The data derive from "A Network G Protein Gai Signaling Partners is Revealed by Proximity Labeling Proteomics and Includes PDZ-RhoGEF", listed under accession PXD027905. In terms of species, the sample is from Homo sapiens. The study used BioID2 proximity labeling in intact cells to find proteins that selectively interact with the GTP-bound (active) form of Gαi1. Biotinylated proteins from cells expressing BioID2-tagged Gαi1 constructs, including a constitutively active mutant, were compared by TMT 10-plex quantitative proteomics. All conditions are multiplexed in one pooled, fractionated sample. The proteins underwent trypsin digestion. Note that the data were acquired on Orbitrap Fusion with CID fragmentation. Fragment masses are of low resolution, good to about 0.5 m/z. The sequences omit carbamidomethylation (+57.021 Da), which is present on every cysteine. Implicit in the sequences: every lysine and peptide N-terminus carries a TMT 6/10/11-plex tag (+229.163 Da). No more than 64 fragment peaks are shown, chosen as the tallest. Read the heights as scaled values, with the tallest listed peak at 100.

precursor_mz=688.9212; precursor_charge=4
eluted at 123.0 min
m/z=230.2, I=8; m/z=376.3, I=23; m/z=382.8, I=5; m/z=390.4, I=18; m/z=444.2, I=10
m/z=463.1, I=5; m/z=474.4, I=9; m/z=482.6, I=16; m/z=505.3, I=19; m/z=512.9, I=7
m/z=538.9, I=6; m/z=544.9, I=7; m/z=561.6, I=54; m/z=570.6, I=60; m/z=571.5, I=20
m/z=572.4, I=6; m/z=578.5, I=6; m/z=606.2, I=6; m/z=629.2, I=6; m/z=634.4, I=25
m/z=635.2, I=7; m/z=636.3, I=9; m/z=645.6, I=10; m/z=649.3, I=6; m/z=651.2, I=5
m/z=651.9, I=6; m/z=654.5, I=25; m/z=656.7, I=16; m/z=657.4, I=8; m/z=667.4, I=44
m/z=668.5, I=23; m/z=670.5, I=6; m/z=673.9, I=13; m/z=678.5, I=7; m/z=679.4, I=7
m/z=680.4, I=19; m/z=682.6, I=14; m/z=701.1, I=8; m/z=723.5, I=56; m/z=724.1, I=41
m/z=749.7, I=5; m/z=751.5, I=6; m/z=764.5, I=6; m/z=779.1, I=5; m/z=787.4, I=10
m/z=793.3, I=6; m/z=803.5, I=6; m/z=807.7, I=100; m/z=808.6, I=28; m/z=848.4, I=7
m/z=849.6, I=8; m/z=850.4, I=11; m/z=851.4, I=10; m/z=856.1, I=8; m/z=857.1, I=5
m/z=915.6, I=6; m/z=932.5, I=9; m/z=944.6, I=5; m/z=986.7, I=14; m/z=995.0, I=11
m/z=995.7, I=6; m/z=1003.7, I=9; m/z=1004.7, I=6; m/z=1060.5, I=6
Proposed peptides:
1. AGVPLPPNLKPAPPPTIEEK	0.99
PTMs: only the fixed ones
Elemental formula: C120[13C]12H217N26[15N]3O33
Calculated mass: 2751.6507 Da
Cleavages seen: 10 of 19
Protein: Protein SON (SON, P18583)
Neutral mass: 2751.656 Da
Stretches of unproven order: A1-L5, P7-K10, P11-A12
Marked peaks:
376.3,y1
505.3,y2
634.4,y3
848.4,y5
570.6,y8(2+)
654.5,y10(2+)
667.4,b5
764.5,b6
723.5,b10(2+)
807.7,b12(2+)
856.1,b13(2+)
1003.7,b16(2+)
649.3,b5-H2O
635.2,y3 isotope
668.5,b5 isotope